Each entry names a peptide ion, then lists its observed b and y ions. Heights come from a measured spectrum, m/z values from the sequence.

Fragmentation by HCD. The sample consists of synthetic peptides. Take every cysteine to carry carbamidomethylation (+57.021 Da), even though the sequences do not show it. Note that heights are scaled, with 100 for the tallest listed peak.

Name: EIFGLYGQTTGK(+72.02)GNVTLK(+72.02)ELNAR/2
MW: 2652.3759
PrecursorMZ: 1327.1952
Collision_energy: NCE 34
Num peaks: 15
175.119 92 y(1)
243.134 45 b(2)
246.156 41 y(2)
360.199 53 y(3)
447.224 53 b(4)
473.283 91 y(4)
602.326 73 y(5)
802.442 39 y(6)
915.526 39 y(7)
1016.573 62 y(8)
1286.706 100 y(11)
1543.844 78 y(13)
1644.891 56 y(14)
1745.939 46 y(15)
1931.019 43 y(17)

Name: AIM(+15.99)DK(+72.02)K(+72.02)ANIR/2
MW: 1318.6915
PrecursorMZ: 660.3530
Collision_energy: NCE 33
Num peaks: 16
175.119 88 y(1)
185.128 29 b(2)
288.203 29 y(2)
332.164 31 b(3)
402.246 33 y(3)
437.261 10 y(6)++
447.191 5 b(4)
473.283 73 y(4)
494.775 3 y(7)++
568.292 18 y(8)++
624.834 5 y(9)++
647.307 7 b(5)
673.399 95 y(5)
873.515 55 y(6)
988.542 100 y(7)
1135.578 44 y(8)

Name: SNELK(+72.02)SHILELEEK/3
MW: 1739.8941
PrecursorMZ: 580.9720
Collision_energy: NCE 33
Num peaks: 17
147.113 75 y(1)
202.082 87 b(2)
276.155 69 y(2)
331.125 15 b(3)
405.198 12 y(3)
505.779 19 y(8)++
518.282 19 y(4)
549.295 31 y(9)++
647.325 27 y(5)
649.354 100 y(10)++
705.896 55 y(11)++
760.409 60 y(6)
770.417 29 y(12)++
873.493 37 y(7)
1010.552 26 y(8)
1097.584 54 y(9)
1297.700 7 y(10)

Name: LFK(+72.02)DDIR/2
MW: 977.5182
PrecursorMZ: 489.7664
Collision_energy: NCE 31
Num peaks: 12
175.119 14 y(1)
261.160 14 b(2)
288.203 87 y(2)
359.690 8 y(5)++
403.230 12 y(3)
433.224 27 y(6)++
461.276 7 b(3)
518.257 37 y(4)
576.303 1 b(4)
691.330 2 b(5)
718.373 100 y(5)
865.441 51 y(6)

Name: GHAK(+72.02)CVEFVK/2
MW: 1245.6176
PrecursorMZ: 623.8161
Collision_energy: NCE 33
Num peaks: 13
147.113 34 y(1)
195.088 100 b(2)
246.181 18 y(2)
266.125 28 b(3)
393.250 20 y(3)
466.241 15 b(4)
522.292 12 y(4)
621.361 6 y(5)
626.271 1 b(5)
725.340 1 b(6)
854.383 4 b(7)
1001.451 3 b(8)
1100.519 1 b(9)

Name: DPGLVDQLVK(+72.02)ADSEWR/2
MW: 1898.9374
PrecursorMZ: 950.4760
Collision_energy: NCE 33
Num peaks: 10
175.119 100 y(1)
213.087 16 b(2)
270.108 26 b(3)
383.193 13 b(4)
482.261 8 b(5)
577.273 10 y(4)
763.337 11 y(6)
963.453 12 y(7)
1062.521 12 y(8)
1410.711 6 b(13)

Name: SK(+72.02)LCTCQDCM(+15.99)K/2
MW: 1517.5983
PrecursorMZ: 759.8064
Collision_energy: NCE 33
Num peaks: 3
147.113 50 y(1)
288.155 100 b(2)
401.239 31 b(3)

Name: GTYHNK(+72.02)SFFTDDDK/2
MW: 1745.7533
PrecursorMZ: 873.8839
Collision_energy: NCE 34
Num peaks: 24
147.113 48 y(1)
159.076 4 b(2)
262.140 100 y(2)
377.167 52 y(3)
459.199 34 b(4)
492.194 42 y(4)
573.242 38 b(5)
593.241 56 y(5)
713.318 54 y(11)++
740.310 46 y(6)
773.358 40 b(6)
794.849 9 y(12)++
860.390 21 b(7)
887.378 28 y(7)
974.410 53 y(8)
1007.458 24 b(8)
1154.526 18 b(9)
1174.526 41 y(9)
1255.574 4 b(10)
1288.569 62 y(10)
1370.601 6 b(11)
1425.628 13 y(11)
1485.628 13 b(12)
1600.655 6 b(13)